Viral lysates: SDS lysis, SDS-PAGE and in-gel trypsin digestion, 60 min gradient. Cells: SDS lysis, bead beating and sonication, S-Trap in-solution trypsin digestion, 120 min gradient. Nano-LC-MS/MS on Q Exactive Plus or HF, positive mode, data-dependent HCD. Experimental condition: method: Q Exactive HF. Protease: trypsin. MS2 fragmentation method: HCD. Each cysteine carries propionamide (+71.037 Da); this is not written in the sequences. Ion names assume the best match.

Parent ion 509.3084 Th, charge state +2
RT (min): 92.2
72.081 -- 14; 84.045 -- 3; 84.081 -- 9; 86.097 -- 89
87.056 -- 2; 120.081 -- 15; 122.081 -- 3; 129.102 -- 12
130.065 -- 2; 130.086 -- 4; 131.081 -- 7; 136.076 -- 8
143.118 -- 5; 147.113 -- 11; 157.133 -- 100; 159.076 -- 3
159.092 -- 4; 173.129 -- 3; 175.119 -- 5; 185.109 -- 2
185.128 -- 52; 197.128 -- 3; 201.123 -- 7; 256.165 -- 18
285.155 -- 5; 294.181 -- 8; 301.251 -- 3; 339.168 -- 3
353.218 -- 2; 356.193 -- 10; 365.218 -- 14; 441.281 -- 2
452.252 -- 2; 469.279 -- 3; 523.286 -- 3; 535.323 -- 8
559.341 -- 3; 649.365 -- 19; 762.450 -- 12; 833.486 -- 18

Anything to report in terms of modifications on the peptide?
The answer is no.

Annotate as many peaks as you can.
imm. K-17 (84.081) | imm. L/I (86.097) | imm. N (87.056) | imm. F (120.081) | y1-18 (129.102) | y1-17 (130.086) | y1 (147.113) | a2 (157.133) | b2 (185.128) | b3 (256.165) | int(LNG) (285.155) | y2 (294.181) | int(ALNG) (356.193) | y3 (365.218) | b6-17 (523.286) | y5 (535.323) | y6 (649.365) | y7 (762.450) | y8 (833.486)

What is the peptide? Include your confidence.
ALALNGIAFK, firm

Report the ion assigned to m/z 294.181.
That peak, m/z 294.181, is y2: the last 2 residues (FK), charge 1+.